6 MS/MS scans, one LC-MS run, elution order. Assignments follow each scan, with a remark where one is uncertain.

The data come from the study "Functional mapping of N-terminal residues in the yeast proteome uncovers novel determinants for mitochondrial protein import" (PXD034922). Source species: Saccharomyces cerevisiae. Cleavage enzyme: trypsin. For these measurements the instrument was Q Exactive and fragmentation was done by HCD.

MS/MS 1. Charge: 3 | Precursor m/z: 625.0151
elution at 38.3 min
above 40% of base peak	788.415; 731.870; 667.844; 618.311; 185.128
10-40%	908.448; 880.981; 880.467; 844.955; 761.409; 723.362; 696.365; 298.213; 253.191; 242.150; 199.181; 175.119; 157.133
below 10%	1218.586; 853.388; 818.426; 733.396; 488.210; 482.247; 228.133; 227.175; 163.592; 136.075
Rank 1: LAIIQVGNRPDSATYVR
Assignment confidence: almost certain
Alternative assignments: none found
Formula: C82H137N25O25 | Mass error: +0.9 ppm | Explained intensity: 88% | Protein's organism: Saccharomyces cerevisiae | Observed mass: 1872.023 Da | Stretches of unproven order: G7-R9, P10-D11, S12-V16
Annotation: y13++ 731.870, y14++ 788.415, b2+ 185.128, y12++ 667.844, y11++ 618.311, y15++ 844.955, b3+ 298.213, a2+ 157.133, y6+ 696.365, y16++ 880.467, y13-NH3++ 723.362, y1+ 175.119, y8+ 908.448, internal II-CO 199.181, internal IQ 242.150, Imm-Y 136.075, y11-NH3+ 1218.586, internal II 227.175, internal QV 228.133

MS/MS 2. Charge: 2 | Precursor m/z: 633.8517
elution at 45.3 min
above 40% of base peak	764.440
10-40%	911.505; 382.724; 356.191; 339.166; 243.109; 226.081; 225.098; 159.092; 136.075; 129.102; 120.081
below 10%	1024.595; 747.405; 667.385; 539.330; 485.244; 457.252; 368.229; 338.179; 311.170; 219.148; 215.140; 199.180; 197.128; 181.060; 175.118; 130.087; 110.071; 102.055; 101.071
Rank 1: QNIFPPLNPAR
Assignment confidence: almost certain
Alternative assignments: none found
Formula: C58H91N17O15 | Mass error: +0.6 ppm | Explained intensity: 72% | Observed mass: 1265.689 Da | Stretches of unproven order: Q1-N2, P6-L7, N8-A10
Annotation: y7+ 764.440, y8+ 911.505, Imm-F 120.081, b2+ 243.109, b3+ 356.191, b3-NH3+ 339.166, y7++ 382.724, b2-NH3+ 226.081, b2-H2O+ 225.098, y6+ 667.385, y9+ 1024.595, b3-H2O+ 338.179, a1+ 101.071, b4-H2O+ 485.244, y7-NH3+ 747.405, y4+ 457.252, y1+ 175.118

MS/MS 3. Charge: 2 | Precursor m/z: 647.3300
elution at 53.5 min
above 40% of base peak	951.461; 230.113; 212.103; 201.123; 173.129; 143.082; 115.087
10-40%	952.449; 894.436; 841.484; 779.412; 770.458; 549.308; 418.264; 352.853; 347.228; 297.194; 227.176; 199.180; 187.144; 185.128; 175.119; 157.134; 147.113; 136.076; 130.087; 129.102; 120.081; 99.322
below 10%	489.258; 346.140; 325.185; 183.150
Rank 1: AASLGDMVMATVK
Assignment confidence: almost certain
Alternative assignments: none found
Formula: C54H96N14O18S2 | Mass error: -1.1 ppm | Explained intensity: 68% | Protein's organism: Saccharomyces cerevisiae | Observed mass: 1292.645 Da | Stretches of unproven order: M7-V8, T11-V12
Annotation: y9+ 951.461, internal SL-CO 173.129, b3+ 230.113, b2+ 143.082, b3-H2O+ 212.103, internal SL 201.123, a2+ 115.087, y1+ 147.113, y5+ 549.308, y8+ 894.436, y1-H2O+ 129.102, y3+ 347.228, y4+ 418.264, y1-NH3+ 130.087, y7+ 779.412, internal DMV 346.140, b4-H2O+ 325.185

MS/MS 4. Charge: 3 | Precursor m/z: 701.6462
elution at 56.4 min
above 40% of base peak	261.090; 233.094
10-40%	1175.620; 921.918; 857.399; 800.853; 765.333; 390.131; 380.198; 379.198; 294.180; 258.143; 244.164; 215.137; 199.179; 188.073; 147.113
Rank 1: MEELADDDEERFSELFK
Assignment confidence: highly likely
Alternative assignments: none found
Formula: C90H135N21O35S | Mass error: +0.8 ppm | Explained intensity: 68% | Protein's organism: Saccharomyces cerevisiae | Observed mass: 2101.917 Da | Stretches of unproven order: M1-E2, D6-L15
Annotation: a2+ 233.094, b2+ 261.090, y13++ 800.853, y14++ 857.399, y1+ 147.113, y2+ 294.180, y12++ 765.333, y15++ 921.918, b3+ 390.131

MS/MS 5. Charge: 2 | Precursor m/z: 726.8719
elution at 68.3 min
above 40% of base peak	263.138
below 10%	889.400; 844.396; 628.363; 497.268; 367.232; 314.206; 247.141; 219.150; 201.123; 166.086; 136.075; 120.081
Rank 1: FVGGNETTTVAIPF
Assignment confidence: about even
Alternative assignments: none found
Observed mass: 1451.729 Da
Annotation: y2+ 263.138, Imm-F 120.081, b9-H2O+ 889.400, internal TV 201.123, b2+ 247.141, a2+ 219.150, y1+ 166.086

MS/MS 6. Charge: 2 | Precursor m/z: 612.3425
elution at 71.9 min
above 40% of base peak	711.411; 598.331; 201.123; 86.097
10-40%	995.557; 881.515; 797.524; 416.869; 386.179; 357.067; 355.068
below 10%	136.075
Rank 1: DINGLLFLYR
Assignment confidence: highly likely
Alternative assignments: none found
Formula: C58H90N14O15 | Mass error: -0.5 ppm | Explained intensity: 75% | Protein's organism: Saccharomyces cerevisiae | Observed mass: 1222.670 Da | Stretches of unproven order: D1-I2, G4-L5, F7-R10
Annotation: a2+ 201.123, Imm-L/I 86.097, y4+ 598.331, y5+ 711.411, y8+ 995.557, y7+ 881.515, Imm-Y 136.075